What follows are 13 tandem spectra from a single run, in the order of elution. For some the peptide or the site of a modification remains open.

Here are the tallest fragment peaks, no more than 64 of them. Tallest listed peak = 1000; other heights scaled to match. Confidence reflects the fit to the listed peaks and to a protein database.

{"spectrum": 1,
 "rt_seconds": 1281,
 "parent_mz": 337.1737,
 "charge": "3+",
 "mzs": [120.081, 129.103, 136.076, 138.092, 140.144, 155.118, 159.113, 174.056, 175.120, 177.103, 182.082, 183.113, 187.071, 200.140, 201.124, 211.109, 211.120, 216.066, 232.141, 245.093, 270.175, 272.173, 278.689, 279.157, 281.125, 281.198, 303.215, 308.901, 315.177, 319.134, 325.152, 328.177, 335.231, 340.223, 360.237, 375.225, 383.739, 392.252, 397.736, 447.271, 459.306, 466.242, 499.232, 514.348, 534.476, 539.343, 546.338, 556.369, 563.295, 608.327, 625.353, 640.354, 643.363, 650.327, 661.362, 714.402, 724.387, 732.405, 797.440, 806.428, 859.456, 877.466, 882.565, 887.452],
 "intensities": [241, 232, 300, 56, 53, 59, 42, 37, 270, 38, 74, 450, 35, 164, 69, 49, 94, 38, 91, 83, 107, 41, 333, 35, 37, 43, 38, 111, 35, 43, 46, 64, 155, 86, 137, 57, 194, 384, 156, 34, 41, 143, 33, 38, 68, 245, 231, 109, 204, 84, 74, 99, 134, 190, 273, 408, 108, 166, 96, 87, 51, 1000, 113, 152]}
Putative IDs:
- NYADSVKGR [0.99]
Ion assignments: Imm-Y (136.08), y1 (175.12), y2 (232.14), y3 (360.24), y4 (459.31), y5 (546.34), y6 (661.36), y7 (732.41)

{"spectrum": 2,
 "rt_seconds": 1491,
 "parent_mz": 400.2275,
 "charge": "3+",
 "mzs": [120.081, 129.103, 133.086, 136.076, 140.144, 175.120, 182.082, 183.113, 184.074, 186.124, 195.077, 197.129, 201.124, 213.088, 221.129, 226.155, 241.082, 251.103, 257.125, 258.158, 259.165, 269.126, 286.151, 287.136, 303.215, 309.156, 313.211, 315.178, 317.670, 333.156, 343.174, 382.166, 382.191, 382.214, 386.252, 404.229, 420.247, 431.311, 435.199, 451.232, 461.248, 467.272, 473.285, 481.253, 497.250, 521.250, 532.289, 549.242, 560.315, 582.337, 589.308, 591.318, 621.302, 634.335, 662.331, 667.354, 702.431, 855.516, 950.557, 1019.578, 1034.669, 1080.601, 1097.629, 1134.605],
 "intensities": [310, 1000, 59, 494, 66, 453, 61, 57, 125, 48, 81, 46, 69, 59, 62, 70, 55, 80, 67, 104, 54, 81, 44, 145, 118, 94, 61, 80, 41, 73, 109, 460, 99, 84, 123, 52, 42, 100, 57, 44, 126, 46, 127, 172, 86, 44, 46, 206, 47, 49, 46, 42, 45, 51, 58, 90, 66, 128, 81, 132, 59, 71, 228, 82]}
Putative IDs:
- TFRESFKKR [0.95]
Ion assignments: Imm-F (120.08), y1 (175.12), a2 (221.13), y2 (303.22), y3 (431.31), y7-NH3++ (467.27), b5 (621.30), y7 (950.56), y8-NH3 (1080.60), y8 (1097.63)

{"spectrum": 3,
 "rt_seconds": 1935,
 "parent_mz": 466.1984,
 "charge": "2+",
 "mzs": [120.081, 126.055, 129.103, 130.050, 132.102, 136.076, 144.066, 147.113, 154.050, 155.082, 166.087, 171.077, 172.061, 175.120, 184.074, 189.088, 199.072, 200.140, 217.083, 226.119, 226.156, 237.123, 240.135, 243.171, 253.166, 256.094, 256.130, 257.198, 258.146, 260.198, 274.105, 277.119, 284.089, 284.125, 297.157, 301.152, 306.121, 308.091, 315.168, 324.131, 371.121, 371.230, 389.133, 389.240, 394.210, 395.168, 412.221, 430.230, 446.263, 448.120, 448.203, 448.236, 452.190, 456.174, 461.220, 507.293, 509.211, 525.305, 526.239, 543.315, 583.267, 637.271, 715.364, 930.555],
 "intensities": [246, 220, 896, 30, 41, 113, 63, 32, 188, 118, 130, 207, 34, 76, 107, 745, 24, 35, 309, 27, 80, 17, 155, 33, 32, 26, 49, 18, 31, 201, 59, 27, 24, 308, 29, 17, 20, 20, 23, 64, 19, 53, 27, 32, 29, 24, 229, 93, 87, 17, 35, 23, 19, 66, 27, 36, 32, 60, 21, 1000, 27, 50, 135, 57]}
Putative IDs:
- GEHAGGQEF [0.90]
Ion assignments: Imm-F (120.08), y1 (166.09), y2-H2O (277.12), b3-H2O (306.12), b3 (324.13), b4 (395.17), b5 (452.19), b6 (509.21), b7 (637.27)

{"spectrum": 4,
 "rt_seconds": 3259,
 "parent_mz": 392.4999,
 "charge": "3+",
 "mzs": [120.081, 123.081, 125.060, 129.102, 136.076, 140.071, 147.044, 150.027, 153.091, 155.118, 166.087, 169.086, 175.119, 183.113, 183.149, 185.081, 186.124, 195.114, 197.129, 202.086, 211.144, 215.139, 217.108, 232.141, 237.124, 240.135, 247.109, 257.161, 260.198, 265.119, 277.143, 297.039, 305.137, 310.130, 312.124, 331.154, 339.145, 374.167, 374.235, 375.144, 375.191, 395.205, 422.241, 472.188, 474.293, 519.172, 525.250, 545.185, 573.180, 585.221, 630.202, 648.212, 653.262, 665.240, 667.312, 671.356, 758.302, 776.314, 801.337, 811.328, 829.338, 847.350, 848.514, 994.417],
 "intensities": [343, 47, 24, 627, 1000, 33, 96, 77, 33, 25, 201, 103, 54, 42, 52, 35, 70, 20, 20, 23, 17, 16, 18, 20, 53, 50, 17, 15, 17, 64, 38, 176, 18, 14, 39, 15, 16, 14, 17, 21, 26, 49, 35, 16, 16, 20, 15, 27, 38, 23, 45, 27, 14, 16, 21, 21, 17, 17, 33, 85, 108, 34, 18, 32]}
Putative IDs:
- PYACSECGKAF [0.55]
Ion assignments: Imm-F (120.08), Imm-Y (136.08), y1 (166.09), y3++ (183.11), y2 (237.12), internal GKA (257.16), y4 (422.24), y5 (525.25)

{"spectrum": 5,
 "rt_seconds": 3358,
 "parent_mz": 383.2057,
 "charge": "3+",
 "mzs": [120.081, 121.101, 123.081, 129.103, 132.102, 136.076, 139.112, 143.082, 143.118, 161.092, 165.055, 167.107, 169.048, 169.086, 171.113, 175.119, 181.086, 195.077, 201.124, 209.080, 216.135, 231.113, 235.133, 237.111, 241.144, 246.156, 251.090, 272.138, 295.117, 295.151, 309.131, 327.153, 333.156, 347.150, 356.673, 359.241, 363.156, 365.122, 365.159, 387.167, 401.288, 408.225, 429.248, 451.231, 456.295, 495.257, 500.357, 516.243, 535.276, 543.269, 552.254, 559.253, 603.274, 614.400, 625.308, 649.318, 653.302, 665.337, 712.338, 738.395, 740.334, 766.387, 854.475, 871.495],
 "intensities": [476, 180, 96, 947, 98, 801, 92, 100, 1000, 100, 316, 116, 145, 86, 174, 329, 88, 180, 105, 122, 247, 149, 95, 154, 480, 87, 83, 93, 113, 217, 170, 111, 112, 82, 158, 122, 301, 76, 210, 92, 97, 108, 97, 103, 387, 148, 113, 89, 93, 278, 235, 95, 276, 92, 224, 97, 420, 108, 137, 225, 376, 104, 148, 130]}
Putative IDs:
- EFQRMPLAR [0.95]
Ion assignments: Imm-F (120.08), y1 (175.12), y2 (246.16), b4-H2O++ (272.14), y3 (359.24), b3-H2O (387.17), y4 (456.30), b4-H2O (543.27), y7-NH3 (854.48), y7 (871.50)

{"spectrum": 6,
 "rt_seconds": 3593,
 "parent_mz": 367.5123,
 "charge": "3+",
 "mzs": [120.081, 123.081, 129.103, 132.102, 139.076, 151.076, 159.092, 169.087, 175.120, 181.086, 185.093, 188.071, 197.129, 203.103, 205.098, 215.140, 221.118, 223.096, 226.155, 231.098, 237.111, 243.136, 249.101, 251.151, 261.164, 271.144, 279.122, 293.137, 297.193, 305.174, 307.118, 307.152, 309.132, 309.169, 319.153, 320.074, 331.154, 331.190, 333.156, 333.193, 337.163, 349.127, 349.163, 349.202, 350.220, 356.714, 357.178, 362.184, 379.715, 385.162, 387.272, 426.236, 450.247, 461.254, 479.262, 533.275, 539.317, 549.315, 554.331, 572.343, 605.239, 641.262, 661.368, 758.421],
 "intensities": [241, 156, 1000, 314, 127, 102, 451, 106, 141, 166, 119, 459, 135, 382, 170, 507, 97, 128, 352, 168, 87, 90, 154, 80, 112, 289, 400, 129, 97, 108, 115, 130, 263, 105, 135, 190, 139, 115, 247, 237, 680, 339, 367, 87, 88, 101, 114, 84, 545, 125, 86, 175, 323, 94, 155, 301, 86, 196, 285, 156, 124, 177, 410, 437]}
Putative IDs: no peptide assigned

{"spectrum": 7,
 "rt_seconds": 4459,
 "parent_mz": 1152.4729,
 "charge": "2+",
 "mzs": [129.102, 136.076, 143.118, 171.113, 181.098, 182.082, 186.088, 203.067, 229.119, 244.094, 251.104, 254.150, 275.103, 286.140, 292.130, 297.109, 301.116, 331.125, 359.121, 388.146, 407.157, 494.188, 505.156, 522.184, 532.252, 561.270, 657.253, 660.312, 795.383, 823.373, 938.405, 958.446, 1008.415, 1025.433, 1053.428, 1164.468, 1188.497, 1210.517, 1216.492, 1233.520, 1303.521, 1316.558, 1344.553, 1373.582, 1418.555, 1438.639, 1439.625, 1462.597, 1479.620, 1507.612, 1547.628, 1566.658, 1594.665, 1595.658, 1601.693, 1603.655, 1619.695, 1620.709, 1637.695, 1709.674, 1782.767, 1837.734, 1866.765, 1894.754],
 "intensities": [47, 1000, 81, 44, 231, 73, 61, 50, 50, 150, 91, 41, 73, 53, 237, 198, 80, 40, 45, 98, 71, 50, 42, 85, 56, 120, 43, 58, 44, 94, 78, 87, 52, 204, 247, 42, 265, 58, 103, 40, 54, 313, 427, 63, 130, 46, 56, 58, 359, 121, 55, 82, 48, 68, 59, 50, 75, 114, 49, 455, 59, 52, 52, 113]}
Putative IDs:
- YQDDYPRDYQYSDQGIDY [0.99]
Ion assignments: Imm-Y (136.08), internal GI-CO (143.12), internal GI (171.11), y1 (182.08), internal QG (186.09), internal SD (203.07), internal ID (229.12), internal QD (244.09), internal YS (251.10), b2-NH3 (275.10), internal GID (286.14), b2 (292.13), y2 (297.11), internal DQG (301.12), internal SDQ (331.13), internal QDD (359.12), internal SDQG (388.15), b3 (407.16), a4 (494.19), b4-NH3 (505.16), b4 (522.18), internal DYPR (532.25), internal PRDYQ (660.31), internal PRDYQY (823.37), b7 (938.41), a8 (1025.43), b8 (1053.43), a9 (1188.50), b9 (1216.49), a10 (1316.56), b10 (1344.55), a11 (1479.62), b11 (1507.61), y13-H2O (1601.69), y13 (1619.70), y13 isotope (1620.71), b13 (1709.67), y14 (1782.77), b14 (1837.73), a15 (1866.77), b15 (1894.75)

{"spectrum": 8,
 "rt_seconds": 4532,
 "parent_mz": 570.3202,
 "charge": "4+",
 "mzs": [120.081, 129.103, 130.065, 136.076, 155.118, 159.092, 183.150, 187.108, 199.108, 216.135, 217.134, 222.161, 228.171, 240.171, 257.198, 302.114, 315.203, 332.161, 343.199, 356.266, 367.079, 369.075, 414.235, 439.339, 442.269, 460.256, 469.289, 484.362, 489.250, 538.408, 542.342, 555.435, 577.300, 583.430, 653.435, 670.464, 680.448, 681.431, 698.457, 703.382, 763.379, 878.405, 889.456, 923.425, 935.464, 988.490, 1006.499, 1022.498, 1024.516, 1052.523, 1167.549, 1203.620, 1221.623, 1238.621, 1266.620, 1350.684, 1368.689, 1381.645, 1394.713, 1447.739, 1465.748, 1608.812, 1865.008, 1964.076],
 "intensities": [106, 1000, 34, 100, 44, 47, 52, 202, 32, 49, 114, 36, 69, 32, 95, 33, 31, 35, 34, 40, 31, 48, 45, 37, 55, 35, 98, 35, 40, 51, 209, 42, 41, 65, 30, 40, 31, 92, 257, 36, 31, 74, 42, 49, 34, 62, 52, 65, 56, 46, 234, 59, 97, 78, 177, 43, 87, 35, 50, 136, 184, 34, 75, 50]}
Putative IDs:
- KKKVVDPFSKKDWYDVKAP [0.90]
Ion assignments: Imm-F (120.08), b2++ (129.10), Imm-Y (136.08), Imm-W (159.09), y2 (187.11), internal SK (216.14), internal KV (228.17), b2-NH3 (240.17), b2 (257.20), internal DW (302.11), y3 (315.20), internal PFS (332.16), internal DVK (343.20), internal KKV (356.27), internal DVKA (414.24), internal KVVD (442.27), internal PFSK (460.26), b4 (484.36), a5 (555.44), b5 (583.43), a6 (670.46), b6-H2O (680.45), b6-NH3 (681.43), b6 (698.46), internal PFSKKD (703.38), y12-H2O (1465.75), b15 (1865.01), b16 (1964.08)

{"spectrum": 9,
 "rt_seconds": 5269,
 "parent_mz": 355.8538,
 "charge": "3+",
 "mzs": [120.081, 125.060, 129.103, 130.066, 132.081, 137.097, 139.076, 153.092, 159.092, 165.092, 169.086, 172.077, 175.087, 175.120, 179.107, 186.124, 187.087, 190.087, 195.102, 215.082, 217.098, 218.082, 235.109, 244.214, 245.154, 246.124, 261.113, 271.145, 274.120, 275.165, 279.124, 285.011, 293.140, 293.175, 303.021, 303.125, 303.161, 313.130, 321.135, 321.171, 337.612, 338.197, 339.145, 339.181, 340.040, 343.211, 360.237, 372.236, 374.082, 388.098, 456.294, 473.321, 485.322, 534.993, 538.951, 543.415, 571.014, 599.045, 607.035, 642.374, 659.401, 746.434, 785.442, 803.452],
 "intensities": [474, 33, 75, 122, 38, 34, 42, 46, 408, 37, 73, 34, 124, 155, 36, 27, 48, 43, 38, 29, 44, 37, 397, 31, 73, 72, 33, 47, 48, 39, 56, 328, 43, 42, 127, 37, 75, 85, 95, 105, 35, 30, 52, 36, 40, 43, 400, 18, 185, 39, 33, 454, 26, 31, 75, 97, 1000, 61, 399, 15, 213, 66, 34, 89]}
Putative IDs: none found

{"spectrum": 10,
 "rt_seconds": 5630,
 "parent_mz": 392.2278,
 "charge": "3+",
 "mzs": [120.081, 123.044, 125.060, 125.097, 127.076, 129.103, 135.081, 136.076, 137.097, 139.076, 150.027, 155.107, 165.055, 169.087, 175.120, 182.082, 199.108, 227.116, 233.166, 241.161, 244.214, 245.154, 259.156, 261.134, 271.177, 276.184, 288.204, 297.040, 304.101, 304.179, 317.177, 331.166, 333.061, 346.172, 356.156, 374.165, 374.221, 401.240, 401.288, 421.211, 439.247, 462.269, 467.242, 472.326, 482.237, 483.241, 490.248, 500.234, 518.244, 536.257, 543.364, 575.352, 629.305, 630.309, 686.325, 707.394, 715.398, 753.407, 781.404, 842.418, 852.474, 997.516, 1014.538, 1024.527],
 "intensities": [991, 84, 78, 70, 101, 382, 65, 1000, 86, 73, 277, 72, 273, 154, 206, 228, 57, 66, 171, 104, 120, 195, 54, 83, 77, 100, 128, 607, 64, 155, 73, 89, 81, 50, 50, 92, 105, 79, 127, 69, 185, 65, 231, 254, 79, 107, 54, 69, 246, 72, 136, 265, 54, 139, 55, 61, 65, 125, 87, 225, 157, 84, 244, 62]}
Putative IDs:
- KPPHQDALLR [0.90]
Ion assignments: y1 (175.12), y2-NH3 (271.18), y2 (288.20), y8+++ (317.18), y3 (401.29), y4 (472.33), b6-NH3 (686.33), y7 (852.47)

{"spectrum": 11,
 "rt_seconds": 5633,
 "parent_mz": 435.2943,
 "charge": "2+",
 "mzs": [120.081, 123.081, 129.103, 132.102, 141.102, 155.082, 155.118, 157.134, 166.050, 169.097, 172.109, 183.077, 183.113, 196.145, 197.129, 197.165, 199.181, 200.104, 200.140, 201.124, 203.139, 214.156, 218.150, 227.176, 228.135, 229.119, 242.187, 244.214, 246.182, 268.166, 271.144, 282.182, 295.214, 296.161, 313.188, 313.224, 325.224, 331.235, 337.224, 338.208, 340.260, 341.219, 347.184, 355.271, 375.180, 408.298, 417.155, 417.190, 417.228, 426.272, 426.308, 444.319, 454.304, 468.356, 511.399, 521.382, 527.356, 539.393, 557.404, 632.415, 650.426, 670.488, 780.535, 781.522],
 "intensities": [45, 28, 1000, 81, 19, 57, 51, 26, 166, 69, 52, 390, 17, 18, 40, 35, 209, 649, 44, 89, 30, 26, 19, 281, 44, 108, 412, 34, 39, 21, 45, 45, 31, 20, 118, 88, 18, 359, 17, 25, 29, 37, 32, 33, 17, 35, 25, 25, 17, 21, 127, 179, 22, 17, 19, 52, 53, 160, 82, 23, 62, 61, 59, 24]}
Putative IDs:
- AQILLKAL [0.60]
- AQLILKAI [0.35]
Leucine and isoleucine cannot be told apart here.
Ion assignments, assuming the first: y1 (132.10), a2 (172.11), b2-NH3 (183.08), b2 (200.10), y2 (203.14), b3-NH3 (296.16), b3 (313.19), y3-H2O (313.22), b6-H2O++ (325.22), y3 (331.24), internal ILL (340.26), internal LLK (355.27), b4 (426.27), y4-H2O (426.31), y4 (444.32), internal ILLK (468.36), y5 (557.40), b6-NH3 (650.43), y6 (670.49), y7-NH3 (781.52)

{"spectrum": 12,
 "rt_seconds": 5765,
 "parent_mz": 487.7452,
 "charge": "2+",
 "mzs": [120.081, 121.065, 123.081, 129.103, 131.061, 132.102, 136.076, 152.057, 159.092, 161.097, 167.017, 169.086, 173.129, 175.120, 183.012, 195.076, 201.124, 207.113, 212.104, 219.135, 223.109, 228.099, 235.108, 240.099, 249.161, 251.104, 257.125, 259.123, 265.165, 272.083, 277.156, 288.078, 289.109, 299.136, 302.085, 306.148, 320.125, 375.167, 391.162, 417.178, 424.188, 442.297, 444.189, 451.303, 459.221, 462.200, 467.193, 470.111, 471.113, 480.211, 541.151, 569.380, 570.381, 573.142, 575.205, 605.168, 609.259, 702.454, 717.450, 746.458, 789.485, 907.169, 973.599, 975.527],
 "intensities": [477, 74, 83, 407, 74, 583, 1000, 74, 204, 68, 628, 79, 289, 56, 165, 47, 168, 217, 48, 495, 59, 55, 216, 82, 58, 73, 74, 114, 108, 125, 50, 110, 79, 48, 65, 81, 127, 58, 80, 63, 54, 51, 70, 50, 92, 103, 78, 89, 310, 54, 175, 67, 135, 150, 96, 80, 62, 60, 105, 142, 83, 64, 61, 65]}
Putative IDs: no reliable match

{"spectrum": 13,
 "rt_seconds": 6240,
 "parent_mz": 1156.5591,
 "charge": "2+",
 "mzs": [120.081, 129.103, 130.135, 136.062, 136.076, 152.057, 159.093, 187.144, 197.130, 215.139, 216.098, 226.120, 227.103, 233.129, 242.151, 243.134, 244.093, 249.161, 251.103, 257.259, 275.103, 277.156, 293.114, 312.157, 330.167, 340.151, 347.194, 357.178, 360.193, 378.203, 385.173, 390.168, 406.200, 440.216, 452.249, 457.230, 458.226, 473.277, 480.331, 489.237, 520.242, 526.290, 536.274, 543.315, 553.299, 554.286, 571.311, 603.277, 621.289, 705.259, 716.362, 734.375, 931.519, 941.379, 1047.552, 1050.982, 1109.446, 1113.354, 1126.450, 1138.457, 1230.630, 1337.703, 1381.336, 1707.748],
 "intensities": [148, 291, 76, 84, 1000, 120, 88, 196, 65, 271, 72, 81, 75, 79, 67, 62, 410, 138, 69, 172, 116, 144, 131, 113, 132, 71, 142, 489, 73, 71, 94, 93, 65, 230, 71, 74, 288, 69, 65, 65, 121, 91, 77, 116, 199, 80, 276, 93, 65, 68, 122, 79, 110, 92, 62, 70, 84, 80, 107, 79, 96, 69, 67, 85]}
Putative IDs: not identified

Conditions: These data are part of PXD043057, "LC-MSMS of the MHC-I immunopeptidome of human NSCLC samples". Sample source (organism): Homo sapiens. Sample conditions: material: lung tumor tissue; clinical group: non-small cell lung carcinoma; extract: MHC class I immunoprecipitation (W6/32), eluted peptides. A protease was not used on the sample before the peptides were measured. Tandem mass spectra were obtained on orbitrap.